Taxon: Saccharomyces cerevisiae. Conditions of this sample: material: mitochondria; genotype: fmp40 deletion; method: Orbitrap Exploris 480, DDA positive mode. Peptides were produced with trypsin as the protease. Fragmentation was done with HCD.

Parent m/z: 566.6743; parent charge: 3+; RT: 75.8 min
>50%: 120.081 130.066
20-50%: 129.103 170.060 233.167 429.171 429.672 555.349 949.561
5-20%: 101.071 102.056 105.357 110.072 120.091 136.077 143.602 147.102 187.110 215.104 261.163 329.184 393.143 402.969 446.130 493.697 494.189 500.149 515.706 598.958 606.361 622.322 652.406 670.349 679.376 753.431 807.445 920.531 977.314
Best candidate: AKEILPPPVFAQFLK
P(correct): 90%
Next best: n/a
Modified residues: none; Elemental formula: C84H132N18O19; Precursor mass error: +5.6 ppm; Explained intensity: 34%; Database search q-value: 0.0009; Protein match: Glutamyl-tRNA(Gln) amidotransferase subunit B, mitochondrial (PET112, P33893); Residues: 410-424; Organism: Saccharomyces cerevisiae; Measured neutral mass: 1697.001 Da; Order not fixed by the main ion series: A1-E3, P8-V9, A11-K15
Interpreted peaks:
m/z 101.07: Q immonium
m/z 102.06: E immonium
m/z 120.08: F immonium
m/z 129.10: y(1)-18
m/z 329.18: b(3)
m/z 555.35: b(5)
m/z 606.36: y(5)
m/z 652.41: b(6)
m/z 753.43: y(6)
m/z 949.56: y(8)